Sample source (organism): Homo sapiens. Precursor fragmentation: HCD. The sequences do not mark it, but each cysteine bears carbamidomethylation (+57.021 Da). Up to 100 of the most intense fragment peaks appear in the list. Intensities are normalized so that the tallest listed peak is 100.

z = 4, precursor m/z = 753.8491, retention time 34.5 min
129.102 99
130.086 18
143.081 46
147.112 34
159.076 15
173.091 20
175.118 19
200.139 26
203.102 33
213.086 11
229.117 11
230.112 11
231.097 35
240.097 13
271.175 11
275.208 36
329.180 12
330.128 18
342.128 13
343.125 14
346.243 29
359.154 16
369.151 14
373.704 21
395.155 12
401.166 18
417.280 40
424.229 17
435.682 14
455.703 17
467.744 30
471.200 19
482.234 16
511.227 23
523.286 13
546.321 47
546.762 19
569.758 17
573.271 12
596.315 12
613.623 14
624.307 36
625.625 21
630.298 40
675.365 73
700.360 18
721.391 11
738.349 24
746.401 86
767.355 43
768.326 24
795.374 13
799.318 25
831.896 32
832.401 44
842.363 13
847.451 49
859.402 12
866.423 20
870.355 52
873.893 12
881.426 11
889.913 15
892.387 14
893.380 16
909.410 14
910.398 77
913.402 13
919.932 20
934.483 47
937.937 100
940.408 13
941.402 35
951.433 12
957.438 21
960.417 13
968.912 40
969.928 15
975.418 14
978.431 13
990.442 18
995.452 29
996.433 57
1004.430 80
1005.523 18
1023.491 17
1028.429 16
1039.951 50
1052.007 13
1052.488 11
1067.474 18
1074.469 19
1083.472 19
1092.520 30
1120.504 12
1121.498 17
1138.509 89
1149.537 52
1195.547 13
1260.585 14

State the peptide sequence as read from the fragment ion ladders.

The precursor sits at m/z 753.8491 with charge 4+, so the neutral mass is 3011.367 Da.

Beginning at water plus a proton (19.018), read the y ions from the C-terminus:
y1 147.112: +128.094 = K
y2 275.208: +128.096 = K
y3 346.243: +71.035 = A
y4 417.280: +71.037 = A
y5 546.321: +129.041 = E
y6 675.365: +129.044 = E
y7 746.401: +71.036 = A
y8 847.451: +101.050 = T
y9 934.483: +87.032 = S
y10 1005.523: +71.040 = A
Whole peptide (MH+) minus the last y ion: 2006.85 = a gap that this step does not resolve

Take a proton (1.007) as the start and read the b series from the N-terminus:
b2 143.081: +142.074 = a mass that would fit A + A
b3 230.112: +87.031 = S
b(n) 511.227: +281.115 = a gap that this step does not resolve
b(n) 624.307: +113.080 = L/I
b(n) 738.349: +114.042 = N
b(n) 795.374: +57.025 = G
b(n) 910.398: +115.024 = D
b(n) 1023.491: +113.093 = L/I
b(n) 1138.509: +115.018 = D

Between the cleavages of b 1138.509 and y 1005.523, by the precursor mass: 869.35 = a gap that this step does not resolve

These singly charged ions give only part of the sequence: [gap 142.074]S[gap 281.115]LNGDLD[gap 869.35]ASTAEEAAKK. Mass does not tell L from I, so L stands for either.

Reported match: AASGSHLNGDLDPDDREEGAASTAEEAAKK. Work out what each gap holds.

The gap of 142.074 is AA, calculated 142.074.
The gap of 281.115 is GSH, calculated 281.112.
The gap of 869.35 is PDDREEGA, calculated 869.352.
Calculated mass 3011.370 Da; observed 3011.367 Da.

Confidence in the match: confident, 99%
Peak annotations:
129.102  y1-H2O
130.086  y1-NH3
143.081  b2
147.112  y1
159.076  internal AS
173.091  internal TA
200.139  internal AK
213.086  internal DP
229.117  internal DL
230.112  b3
271.175  internal AAK
275.208  y2
329.180  y6-H2O++
330.128  internal AEE
346.243  y3
369.151  internal SGSH
373.704  y7++
401.166  internal GDLD
417.280  y4
424.229  y8++
455.703  b10++
467.744  y9++
511.227  b6
546.321  y5
569.758  b12++
596.315  a7
624.307  b7
625.625  y18+++
675.365  y6
738.349  b8
746.401  y7
795.374  b9
831.896  y16++
832.401  y16++ M+1
847.451  y8
892.387  b10-H2O
893.380  b10-NH3
909.410  y26+++
910.398  b10
913.402  b28+++
934.483  y9
937.937  y18++
940.408  b18++
957.438  y28+++
968.912  b19++
995.452  y19++
1004.430  b20++
1005.523  y10
1023.491  b11
1039.951  b21++
1074.469  b22-H2O++
1083.472  b22++
1120.504  b12-H2O
1121.498  b12-H2O M+1
1138.509  b12